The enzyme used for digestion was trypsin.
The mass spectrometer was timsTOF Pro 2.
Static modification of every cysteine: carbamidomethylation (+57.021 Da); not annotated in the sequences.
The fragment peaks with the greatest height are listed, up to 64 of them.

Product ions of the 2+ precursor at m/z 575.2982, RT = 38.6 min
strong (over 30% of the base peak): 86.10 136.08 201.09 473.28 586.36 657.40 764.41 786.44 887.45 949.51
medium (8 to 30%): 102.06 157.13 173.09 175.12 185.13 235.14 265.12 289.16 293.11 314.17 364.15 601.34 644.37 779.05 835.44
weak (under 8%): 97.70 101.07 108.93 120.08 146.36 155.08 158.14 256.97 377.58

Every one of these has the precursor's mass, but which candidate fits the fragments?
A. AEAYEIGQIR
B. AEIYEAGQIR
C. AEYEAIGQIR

Option C, AEYEAIGQIR. How many b and y ions does each candidate match? 5 for A, 5 for B and 8 for C.

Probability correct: 99%
Labelled peaks: 86.10 = immonium L/I | 101.07 = immonium Q | 102.06 = immonium E | 136.08 = immonium Y | 157.13 = AI-CO internal | 158.14 = AI-CO internal iso1 | 173.09 = a(2) | 175.12 = y(1) | 185.13 = AI internal | 201.09 = b(2) | 265.12 = EY-CO internal | 293.11 = EY internal | 314.17 = EAI internal | 364.15 = b(3) | 473.28 = y(4) | 586.36 = y(5) | 657.40 = y(6) | 786.44 = y(7) | 949.51 = y(8)